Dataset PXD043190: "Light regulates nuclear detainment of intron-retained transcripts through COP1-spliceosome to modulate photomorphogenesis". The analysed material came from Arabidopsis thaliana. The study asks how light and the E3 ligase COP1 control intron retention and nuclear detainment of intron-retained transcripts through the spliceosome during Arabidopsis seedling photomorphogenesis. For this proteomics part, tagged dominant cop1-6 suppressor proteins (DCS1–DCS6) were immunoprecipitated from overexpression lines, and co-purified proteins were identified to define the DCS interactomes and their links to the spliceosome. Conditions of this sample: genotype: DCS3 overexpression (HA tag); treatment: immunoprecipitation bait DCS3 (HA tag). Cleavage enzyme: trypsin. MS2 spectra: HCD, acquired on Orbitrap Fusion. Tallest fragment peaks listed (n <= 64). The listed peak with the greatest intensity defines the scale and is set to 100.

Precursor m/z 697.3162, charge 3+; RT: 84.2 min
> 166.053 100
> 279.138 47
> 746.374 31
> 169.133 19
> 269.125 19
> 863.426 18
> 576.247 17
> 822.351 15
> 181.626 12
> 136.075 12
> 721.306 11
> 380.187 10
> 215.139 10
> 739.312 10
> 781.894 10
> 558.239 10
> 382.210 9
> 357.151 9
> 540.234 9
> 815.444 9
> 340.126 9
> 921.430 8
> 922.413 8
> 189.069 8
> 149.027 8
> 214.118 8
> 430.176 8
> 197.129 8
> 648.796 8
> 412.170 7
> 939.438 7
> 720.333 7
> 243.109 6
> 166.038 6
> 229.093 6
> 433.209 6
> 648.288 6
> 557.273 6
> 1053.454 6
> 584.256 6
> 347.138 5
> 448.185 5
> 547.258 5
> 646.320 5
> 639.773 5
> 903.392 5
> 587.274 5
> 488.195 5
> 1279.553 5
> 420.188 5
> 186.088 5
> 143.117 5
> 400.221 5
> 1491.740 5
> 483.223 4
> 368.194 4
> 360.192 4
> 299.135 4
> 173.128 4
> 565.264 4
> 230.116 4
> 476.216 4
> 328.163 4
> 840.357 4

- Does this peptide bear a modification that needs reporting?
  Yes, modified as follows: oxidation on M19.

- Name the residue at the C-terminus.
  M (methionine).

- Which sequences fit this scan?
  1. MGGTTQYTVNNQMVNATLM[Oxidation] (0.99)

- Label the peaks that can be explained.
  136.08 [immonium Y], 166.05 [y1+], 186.09 [internal NA], 189.07 [b2+], 214.12 [internal VN], 215.14 [y2-CH4SO+], 229.09 [internal NN], 230.12 [internal TQ], 243.11 [internal NQ], 279.14 [y2+], 328.16 [internal VNN], 347.14 [b4+], 357.15 [internal NNQ], 380.19 [y3+], 400.22 [internal NATL], 430.18 [b5-H2O+], 433.21 [y4-H2O+], 448.19 [b5+], 488.20 [internal NNQM], 547.26 [y5-H2O+], 558.24 [b6-H2O+], 565.26 [y5+], 576.25 [b6+], 646.32 [y6-H2O+], 721.31 [b7-H2O+], 739.31 [b7+], 822.35 [b8-H2O+], 840.36 [b8+], 921.43 [b9-H2O+], 922.41 [b9-NH3+], 939.44 [b9+], 1053.45 [b10+]

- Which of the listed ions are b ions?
  b2, b4, b5, b6, b7, b8, b9 and b10.